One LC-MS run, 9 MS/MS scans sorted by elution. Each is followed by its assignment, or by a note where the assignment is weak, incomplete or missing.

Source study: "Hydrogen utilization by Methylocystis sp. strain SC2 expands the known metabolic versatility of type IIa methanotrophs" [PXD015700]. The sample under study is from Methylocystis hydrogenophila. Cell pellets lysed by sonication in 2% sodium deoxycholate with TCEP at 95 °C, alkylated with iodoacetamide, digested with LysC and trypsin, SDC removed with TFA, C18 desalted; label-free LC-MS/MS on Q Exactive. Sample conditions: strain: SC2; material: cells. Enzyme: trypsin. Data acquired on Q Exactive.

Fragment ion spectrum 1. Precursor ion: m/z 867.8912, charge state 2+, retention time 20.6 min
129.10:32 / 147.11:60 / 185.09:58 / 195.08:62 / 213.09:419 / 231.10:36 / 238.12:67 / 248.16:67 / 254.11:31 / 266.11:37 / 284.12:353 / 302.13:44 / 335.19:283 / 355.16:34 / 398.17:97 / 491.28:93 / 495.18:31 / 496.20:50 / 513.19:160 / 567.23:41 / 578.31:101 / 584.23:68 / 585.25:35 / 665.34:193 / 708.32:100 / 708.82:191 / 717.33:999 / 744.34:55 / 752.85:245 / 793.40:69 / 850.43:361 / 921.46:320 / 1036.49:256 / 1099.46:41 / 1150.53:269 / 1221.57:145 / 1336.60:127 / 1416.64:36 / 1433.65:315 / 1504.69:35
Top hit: unassigned

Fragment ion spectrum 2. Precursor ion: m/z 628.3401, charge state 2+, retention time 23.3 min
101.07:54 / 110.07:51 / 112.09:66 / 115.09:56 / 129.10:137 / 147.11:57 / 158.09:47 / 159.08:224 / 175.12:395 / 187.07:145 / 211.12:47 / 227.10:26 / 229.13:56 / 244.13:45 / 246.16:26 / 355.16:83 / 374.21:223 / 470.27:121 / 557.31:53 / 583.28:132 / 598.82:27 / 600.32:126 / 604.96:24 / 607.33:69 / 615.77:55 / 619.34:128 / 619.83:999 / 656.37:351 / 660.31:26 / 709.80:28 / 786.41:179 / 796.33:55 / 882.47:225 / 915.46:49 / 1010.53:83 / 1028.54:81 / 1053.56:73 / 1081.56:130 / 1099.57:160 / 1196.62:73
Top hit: no peptide assigned

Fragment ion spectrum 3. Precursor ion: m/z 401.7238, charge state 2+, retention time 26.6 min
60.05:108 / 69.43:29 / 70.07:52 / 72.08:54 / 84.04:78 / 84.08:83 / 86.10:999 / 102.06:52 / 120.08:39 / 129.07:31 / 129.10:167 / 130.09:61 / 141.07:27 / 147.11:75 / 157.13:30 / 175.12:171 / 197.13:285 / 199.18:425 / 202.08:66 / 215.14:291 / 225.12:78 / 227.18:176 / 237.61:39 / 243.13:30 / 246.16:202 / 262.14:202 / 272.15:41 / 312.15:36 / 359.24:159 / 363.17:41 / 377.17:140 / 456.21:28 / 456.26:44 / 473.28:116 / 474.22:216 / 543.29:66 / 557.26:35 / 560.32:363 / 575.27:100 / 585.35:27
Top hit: ELSNLAR - 0.95
Explained intensity: 55%; Residues the ladder does not order: E1-L2
Peaks accounted for: 175.12: y1 | 246.16: y2 | 359.24: y3 | 473.28: y4 | 560.32: y5 | 243.13: b2 | 456.26: y4-NH3 | 543.29: y5-NH3 | 272.15: y5-NH3 2+ | 225.12: b2-H2O | 312.15: b3-H2O | 102.06: a1 | 215.14: a2 | 202.08: internal SN | 60.05: S immonium | 84.04: E-H2O immonium | 86.10: L/I immonium

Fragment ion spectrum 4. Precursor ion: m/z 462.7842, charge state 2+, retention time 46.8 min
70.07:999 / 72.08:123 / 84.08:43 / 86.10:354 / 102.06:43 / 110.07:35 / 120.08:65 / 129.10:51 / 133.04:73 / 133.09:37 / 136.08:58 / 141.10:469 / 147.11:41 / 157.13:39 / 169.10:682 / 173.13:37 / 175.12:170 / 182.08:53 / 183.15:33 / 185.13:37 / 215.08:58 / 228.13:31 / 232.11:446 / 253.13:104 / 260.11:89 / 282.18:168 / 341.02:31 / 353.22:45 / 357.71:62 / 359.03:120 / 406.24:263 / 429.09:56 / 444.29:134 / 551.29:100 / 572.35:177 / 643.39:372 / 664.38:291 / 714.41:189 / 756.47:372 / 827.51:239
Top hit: PALAQGVLR - 0.90
Explained intensity: 65%; Residues the ladder does not order: G6-L8
Peaks accounted for: 175.12: y1 | 444.29: y4 | 572.35: y5 | 643.39: y6 | 756.47: y7 | 827.51: y8 | 169.10: b2 | 282.18: b3 | 353.22: b4 | 141.10: a2 | 157.13: internal AL-CO | 185.13: internal AL | 70.07: P immonium | 72.08: V immonium | 86.10: L/I immonium

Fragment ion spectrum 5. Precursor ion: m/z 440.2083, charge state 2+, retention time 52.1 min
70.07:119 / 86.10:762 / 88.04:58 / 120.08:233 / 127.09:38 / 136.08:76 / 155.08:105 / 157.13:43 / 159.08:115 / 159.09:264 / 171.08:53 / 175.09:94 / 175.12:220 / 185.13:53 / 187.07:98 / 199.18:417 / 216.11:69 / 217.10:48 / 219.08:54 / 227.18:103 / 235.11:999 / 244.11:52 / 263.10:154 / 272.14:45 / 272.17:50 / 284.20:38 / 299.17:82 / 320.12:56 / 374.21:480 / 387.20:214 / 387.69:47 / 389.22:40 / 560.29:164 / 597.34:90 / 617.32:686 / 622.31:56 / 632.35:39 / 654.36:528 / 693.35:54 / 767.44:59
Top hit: unassigned
Seems to contain ions of: LLGPIPDR/2 at m/z 440.77, with 175.12: y1 | 227.18: b2 | 284.20: b3 | 387.20: y3 | 597.34: y5 | 654.36: y6 | 767.44: y7

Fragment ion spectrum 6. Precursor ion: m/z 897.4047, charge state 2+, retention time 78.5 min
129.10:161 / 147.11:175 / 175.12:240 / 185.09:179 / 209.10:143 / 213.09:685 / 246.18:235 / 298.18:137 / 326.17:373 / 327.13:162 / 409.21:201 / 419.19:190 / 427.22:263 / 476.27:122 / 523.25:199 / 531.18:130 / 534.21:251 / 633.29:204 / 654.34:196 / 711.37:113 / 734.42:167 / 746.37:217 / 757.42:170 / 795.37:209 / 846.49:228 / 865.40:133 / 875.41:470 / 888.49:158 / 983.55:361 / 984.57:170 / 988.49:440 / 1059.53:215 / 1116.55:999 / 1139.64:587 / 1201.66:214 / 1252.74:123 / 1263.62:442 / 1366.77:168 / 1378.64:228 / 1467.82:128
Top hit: no confident match

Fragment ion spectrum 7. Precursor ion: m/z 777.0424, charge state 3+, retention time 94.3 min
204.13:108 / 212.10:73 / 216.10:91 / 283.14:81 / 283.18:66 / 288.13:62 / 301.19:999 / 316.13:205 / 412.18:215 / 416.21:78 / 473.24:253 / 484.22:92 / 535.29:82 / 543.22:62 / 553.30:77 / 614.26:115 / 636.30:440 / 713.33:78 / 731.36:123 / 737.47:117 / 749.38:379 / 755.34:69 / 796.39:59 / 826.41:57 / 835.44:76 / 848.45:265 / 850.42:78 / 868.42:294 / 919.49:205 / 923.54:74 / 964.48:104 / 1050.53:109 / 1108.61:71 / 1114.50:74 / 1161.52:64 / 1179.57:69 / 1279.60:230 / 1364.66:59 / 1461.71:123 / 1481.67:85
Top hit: no reliable match

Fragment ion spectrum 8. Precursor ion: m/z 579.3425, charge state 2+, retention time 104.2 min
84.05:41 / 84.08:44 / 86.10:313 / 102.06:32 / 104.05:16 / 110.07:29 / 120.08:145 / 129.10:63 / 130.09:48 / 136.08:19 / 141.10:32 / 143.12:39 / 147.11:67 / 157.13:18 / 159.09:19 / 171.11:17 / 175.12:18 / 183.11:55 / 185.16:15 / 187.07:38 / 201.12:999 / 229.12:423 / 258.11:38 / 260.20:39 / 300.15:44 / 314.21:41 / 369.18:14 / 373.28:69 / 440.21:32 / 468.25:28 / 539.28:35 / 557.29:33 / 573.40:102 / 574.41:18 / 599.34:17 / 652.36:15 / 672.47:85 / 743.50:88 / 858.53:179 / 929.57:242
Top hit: LSELNDLLLK - 0.75
Peaks accounted for: 147.11: y1 | 260.20: y2 | 373.28: y3 | 201.12: b2 | 557.29: b5 | 129.10: y1-H2O | 130.09: y1-NH3 | 183.11: b2-H2O | 539.28: b5-H2O | 229.12: internal DL | 84.05: E-H2O immonium | 84.08: K-NH3 immonium | 86.10: L/I immonium | 102.06: E immonium

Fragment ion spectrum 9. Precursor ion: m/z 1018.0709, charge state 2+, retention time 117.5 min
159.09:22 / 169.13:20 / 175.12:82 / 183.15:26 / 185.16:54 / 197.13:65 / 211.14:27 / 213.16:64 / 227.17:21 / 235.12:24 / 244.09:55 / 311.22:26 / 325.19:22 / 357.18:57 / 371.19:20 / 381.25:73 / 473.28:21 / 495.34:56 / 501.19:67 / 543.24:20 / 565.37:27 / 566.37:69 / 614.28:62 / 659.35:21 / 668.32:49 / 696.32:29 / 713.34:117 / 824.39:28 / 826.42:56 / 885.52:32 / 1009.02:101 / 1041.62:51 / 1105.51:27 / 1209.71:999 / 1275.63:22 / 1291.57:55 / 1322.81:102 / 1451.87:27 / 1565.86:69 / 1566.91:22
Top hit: unidentified